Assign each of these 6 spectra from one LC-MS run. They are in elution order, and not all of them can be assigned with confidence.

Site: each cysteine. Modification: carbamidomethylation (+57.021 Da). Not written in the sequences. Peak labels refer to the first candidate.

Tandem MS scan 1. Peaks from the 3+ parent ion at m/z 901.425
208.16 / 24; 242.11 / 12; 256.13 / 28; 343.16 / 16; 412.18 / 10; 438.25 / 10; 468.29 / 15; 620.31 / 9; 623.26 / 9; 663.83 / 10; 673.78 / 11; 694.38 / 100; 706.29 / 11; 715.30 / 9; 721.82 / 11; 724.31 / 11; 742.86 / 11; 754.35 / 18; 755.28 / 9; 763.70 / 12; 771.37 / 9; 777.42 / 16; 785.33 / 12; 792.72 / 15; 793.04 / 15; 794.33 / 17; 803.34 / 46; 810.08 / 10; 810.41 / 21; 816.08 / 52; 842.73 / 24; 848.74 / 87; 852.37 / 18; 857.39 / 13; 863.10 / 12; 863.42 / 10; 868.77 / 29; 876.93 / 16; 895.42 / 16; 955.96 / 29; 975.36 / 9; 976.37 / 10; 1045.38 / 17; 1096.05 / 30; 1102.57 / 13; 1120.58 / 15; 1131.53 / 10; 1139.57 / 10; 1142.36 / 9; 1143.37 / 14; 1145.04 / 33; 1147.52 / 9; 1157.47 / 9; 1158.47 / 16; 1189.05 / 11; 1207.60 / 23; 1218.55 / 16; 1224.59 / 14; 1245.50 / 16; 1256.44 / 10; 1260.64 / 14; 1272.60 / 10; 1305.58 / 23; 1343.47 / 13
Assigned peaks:
| m/z | ion |
|---|---|
| 256.13 | b3 |
| 468.29 | y4 |
| 694.38 | y6 |
| 721.82 | y13²⁺ |
| 742.86 | b16²⁺ |
| 777.42 | y7-H3PO4 |
| 848.74 | y25³⁺ |
| 857.39 | y16²⁺ |
| 868.77 | p-H3PO4³⁺ |
| 895.42 | p-H2O³⁺ |
| 955.96 | b21-H3PO4²⁺ |
| 1096.05 | y22-H3PO4²⁺ |
| 1102.57 | b12 |
| 1120.58 | y11-H3PO4 |
| 1131.53 | y10 |
| 1139.57 | y23-H3PO4²⁺ |
| 1145.04 | y22²⁺ |
| 1207.60 | y12-H3PO4 |
| 1218.55 | y11 |
| 1260.64 | b14 |
| 1272.60 | y25²⁺ |
| 1305.58 | y12 |
Top candidate: SAPASPNHAGVLSAHSSGAQT(ph)PESLSR(+6) 99%
Modifications: phosphorylation on T21 and a heavy SILAC label on R27
Intensity explained: 47%
Source protein: Forkhead box protein K2 (FOXK2, Q01167)
Protein positions: 369-395
Protein's organism: Homo sapiens

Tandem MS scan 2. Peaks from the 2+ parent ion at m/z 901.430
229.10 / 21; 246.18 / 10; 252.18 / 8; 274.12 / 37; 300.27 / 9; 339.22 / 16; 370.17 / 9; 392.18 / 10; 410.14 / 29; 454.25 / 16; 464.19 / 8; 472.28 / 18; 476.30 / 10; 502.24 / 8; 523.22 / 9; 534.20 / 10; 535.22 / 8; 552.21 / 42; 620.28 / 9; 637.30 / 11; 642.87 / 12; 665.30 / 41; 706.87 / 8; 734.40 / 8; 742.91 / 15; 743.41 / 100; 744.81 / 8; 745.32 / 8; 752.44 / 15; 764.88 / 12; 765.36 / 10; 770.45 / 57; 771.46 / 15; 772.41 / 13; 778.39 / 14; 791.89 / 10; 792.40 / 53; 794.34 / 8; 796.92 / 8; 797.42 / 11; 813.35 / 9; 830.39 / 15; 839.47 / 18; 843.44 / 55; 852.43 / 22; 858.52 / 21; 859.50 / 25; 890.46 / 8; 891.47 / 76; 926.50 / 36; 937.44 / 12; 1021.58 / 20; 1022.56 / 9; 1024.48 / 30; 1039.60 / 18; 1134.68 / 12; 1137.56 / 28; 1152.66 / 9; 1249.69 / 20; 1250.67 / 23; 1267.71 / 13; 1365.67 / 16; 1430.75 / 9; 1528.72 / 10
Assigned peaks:
| m/z | ion |
|---|---|
| 252.18 | y2 |
| 274.12 | b3 |
| 339.22 | y3 |
| 392.18 | int YDI |
| 410.14 | int MYD |
| 454.25 | y4 |
| 523.22 | int MYDI |
| 534.20 | b5-H2O |
| 552.21 | b5 |
| 637.30 | a6 |
| 665.30 | b6 |
| 752.44 | y7-H2O |
| 764.88 | y13²⁺ |
| 770.45 | y7 |
| 778.39 | b7 |
| 830.39 | y14²⁺ |
| 839.47 | y8-H3PO4 |
| 852.43 | p-H3PO4²⁺ |
| 926.50 | y9-H3PO4 |
| 937.44 | y8 |
| 1024.48 | y9 |
| 1039.60 | y10-H3PO4 |
| 1137.56 | y10 |
| 1152.66 | y11-H3PO4 |
| 1250.67 | y11 |
| 1267.71 | y12-H3PO4 |
| 1365.67 | y12 |
| 1430.75 | y13-H3PO4 |
| 1528.72 | y13 |
Top candidate: AAMYDIISS(ph)PSK(+4)DSTK(+4) 98%
Modifications: phosphorylation on S9, a SILAC label on K12 and a SILAC label on K16
Intensity explained: 47%
Source protein: Nipped-B-like protein (NIPBL, Q6KC79)
Protein positions: 342-357
Protein's organism: Homo sapiens

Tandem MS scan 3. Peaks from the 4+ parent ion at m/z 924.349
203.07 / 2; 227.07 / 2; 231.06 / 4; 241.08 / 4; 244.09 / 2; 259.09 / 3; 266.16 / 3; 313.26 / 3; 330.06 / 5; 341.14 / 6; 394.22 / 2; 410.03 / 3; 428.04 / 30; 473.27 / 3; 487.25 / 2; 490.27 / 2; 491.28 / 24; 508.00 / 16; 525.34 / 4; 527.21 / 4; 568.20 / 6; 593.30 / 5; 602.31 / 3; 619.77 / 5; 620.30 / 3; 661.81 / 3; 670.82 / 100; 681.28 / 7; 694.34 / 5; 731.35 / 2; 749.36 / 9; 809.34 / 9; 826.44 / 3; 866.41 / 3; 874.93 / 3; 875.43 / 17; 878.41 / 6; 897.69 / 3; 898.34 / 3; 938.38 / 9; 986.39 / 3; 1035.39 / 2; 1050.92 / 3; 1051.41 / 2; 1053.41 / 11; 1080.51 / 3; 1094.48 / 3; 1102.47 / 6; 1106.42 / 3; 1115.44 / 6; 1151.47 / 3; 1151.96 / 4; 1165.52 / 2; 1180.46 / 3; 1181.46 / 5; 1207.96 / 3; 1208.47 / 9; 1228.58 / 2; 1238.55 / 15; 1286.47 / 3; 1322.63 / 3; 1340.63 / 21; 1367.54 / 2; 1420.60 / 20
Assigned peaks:
| m/z | ion |
|---|---|
| 203.07 | a2 |
| 231.06 | b2 |
| 244.09 | int GAD |
| 266.16 | y2 |
| 341.14 | b6²⁺ |
| 394.22 | y4 |
| 473.27 | y5-H2O |
| 491.28 | y5 |
| 527.21 | b9²⁺ |
| 568.20 | b5 |
| 602.31 | y6-H2O |
| 681.28 | b6 |
| 731.35 | y7-H2O |
| 749.36 | y7 |
| 809.34 | b7 |
| 878.41 | y8 |
| 938.38 | b8 |
| 986.39 | y17-H3PO4²⁺ |
| 1035.39 | b17²⁺ |
| 1050.92 | y18-H3PO4²⁺ |
| 1053.41 | b9 |
| 1115.44 | y19-H3PO4²⁺ |
| 1181.46 | b10 |
| 1208.47 | y21-H3PO4²⁺ |
| 1286.47 | b22-H3PO4²⁺ |
| 1367.54 | b12 |
Top candidate: DDEAHLQEDQGEEECFHDCSAS(ph)FEEEPGADK(+4) 70%; else DDEAHLQEDQGEEECFHDCS(ph)ASFEEEPGADK(+4) 25%
Source protein: Tetratricopeptide repeat protein 1 (TTC1, Q99614)
Protein positions: 48-78
Protein's organism: Homo sapiens

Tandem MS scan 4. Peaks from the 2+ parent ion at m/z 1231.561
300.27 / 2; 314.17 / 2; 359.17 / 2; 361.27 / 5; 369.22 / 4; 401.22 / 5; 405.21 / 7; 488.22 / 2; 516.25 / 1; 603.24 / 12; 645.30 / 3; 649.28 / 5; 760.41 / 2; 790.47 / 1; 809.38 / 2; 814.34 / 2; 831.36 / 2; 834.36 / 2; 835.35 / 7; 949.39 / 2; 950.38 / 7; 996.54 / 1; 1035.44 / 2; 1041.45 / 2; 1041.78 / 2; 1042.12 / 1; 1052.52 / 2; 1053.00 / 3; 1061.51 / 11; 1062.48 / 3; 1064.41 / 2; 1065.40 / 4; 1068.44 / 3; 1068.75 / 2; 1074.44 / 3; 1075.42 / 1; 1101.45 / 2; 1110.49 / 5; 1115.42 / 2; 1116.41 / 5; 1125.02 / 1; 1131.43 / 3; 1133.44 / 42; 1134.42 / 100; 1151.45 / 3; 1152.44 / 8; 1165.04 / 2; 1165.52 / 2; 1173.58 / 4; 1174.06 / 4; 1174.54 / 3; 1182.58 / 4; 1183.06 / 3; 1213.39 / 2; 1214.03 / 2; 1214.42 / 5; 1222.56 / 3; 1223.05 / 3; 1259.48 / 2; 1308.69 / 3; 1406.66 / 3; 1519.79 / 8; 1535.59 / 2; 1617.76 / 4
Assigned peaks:
| m/z | ion |
|---|---|
| 361.27 | y3 |
| 790.47 | y8 |
| 809.38 | y15²⁺ |
| 831.36 | b15-H3PO4²⁺ |
| 996.54 | y10-H3PO4 |
| 1061.51 | y20-H3PO4²⁺ |
| 1110.49 | y20²⁺ |
| 1182.58 | p-H3PO4²⁺ |
| 1222.56 | p-H2O²⁺ |
| 1223.05 | p-NH3²⁺ |
| 1308.69 | y13-H3PO4 |
| 1406.66 | y13 |
| 1519.79 | y15-H3PO4 |
| 1617.76 | y15 |
Top candidate: EIPFNEDPNPNTHS(ph)SGPSTPLK(+4) 50%; else EIPFNEDPNPNTHSSGPST(ph)PLK(+4) 10%; else EIPFNEDPNPNT(ph)HSSGPSTPLK(+4) 10%; else EIPFNEDPNPNTHSS(ph)GPSTPLK(+4) 10%; else another sequence or form 20%
Source protein: C2 domain-containing protein 5 (C2CD5, Q86YS7)
Protein positions: 267-288
Protein's organism: Homo sapiens

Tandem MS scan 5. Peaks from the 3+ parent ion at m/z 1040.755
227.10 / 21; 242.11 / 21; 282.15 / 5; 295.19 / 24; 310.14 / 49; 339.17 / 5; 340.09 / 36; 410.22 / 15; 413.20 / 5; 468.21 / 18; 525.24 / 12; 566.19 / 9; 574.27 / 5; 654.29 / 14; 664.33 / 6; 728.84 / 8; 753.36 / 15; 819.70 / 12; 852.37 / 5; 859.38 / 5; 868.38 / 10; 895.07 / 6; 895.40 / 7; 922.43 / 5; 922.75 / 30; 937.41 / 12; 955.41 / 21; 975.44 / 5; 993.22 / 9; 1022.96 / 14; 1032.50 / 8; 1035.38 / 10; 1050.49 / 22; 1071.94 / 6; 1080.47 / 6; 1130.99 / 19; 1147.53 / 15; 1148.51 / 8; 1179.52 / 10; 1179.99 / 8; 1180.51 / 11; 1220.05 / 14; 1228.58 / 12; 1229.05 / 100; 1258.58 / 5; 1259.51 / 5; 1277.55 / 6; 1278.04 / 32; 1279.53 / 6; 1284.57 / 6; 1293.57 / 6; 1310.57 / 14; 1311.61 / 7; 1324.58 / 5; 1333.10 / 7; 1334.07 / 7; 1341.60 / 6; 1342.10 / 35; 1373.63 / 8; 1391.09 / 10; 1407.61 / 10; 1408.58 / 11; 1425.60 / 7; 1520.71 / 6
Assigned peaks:
| m/z | ion |
|---|---|
| 227.10 | int PE |
| 242.11 | b3-H3PO4 |
| 295.19 | y3 |
| 339.17 | b4-H3PO4 |
| 340.09 | b3 |
| 410.22 | y4 |
| 413.20 | int PVTD |
| 468.21 | b5-H3PO4 |
| 525.24 | y5 |
| 566.19 | b5 |
| 654.29 | y6 |
| 664.33 | b7-H3PO4 |
| 753.36 | y7 |
| 868.38 | y8 |
| 937.41 | y9-H3PO4 |
| 1022.96 | y18-H3PO4²⁺ |
| 1035.38 | y9 |
| 1050.49 | y10-H3PO4 |
| 1071.94 | y18²⁺ |
| 1080.47 | y19-H3PO4²⁺ |
| 1130.99 | y20-H3PO4²⁺ |
| 1179.52 | y11-H3PO4 |
| 1179.99 | y20²⁺ |
| 1229.05 | y22-H3PO4²⁺ |
| 1278.04 | y22²⁺ |
| 1293.57 | y23-H3PO4²⁺ |
| 1310.57 | y12-H3PO4 |
| 1342.10 | y24-H3PO4²⁺ |
| 1391.09 | y24²⁺ |
| 1425.60 | y13-H3PO4 |
Top candidate: SAT(ph)PEPVTDNR(+6)DVEDMELS(ph)DVEDDGSK(+4) 55%; else S(ph)ATPEPVTDNR(+6)DVEDMELS(ph)DVEDDGSK(+4) 45%
Source protein: Regulation of nuclear pre-mRNA domain-containing protein 2 (RPRD2, Q5VT52)
Protein positions: 356-382
Protein's organism: Homo sapiens

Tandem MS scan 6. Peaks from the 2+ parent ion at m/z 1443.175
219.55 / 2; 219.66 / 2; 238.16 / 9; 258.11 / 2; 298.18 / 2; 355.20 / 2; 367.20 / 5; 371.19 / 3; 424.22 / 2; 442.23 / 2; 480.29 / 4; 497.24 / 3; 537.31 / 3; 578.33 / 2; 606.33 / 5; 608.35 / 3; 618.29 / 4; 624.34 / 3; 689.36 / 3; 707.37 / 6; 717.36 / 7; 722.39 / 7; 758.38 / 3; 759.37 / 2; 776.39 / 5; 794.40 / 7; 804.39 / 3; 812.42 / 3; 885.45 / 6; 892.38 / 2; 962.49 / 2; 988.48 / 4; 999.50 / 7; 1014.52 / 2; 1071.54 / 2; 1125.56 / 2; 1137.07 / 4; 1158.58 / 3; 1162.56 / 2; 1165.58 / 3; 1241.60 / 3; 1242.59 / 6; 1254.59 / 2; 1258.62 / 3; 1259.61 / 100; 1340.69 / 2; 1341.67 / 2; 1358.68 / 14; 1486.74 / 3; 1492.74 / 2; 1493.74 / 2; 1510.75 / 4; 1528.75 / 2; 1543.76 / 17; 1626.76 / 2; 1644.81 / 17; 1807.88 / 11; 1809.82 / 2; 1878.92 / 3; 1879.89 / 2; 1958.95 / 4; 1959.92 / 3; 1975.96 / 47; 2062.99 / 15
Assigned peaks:
| m/z | ion |
|---|---|
| 238.16 | y2 |
| 258.11 | b3-H2O |
| 298.18 | int PLS |
| 355.20 | int GPLS |
| 367.20 | y3 |
| 371.19 | b4-H2O |
| 480.29 | y4 |
| 608.35 | y5 |
| 618.29 | int PAYTGQ |
| 722.39 | y6 |
| 812.42 | b9-H3PO4 |
| 885.45 | y7 |
| 892.38 | b9-H2O |
| 988.48 | y17²⁺ |
| 999.50 | y8 |
| 1137.07 | y20²⁺ |
| 1162.56 | y9 |
| 1165.58 | y21²⁺ |
| 1241.60 | y10-H2O |
| 1242.59 | y10-NH3 |
| 1259.61 | y10 |
| 1358.68 | y11 |
| 1486.74 | y12 |
| 1528.75 | b16-H3PO4 |
| 1543.76 | y13 |
| 1644.81 | y14 |
| 1807.88 | y15 |
| 1878.92 | y16 |
| 1958.95 | y17-NH3 |
| 1975.96 | y17 |
| 2062.99 | y18 |
Top candidate: TSSIS(ph)GPLSPAYTGQVPYNYNQLEGR(+6) 55%; else TSS(ph)ISGPLSPAYTGQVPYNYNQLEGR(+6) 25%; else TS(ph)SISGPLSPAYTGQVPYNYNQLEGR(+6) 10%; else T(ph)SSISGPLSPAYTGQVPYNYNQLEGR(+6) 10%
Source protein: Isoform 2 of Spectrin beta chain, non-erythrocytic 1 (SPTBN1, Q01082-3)
Protein positions: 6-31
Protein's organism: Homo sapiens

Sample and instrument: Sample source (organism): Homo sapiens. The sample: strain: Jurkat (CD22BBz CAR clone) co-incubated with NALM6; material: cells; time: 15 min co-incubation; extract: phosphopeptides (TiO2 and Fe-NTA enrichment); fraction: high pH fraction 5. Protein cleavage by trypsin. Acquired on Q Exactive HF-X with HCD.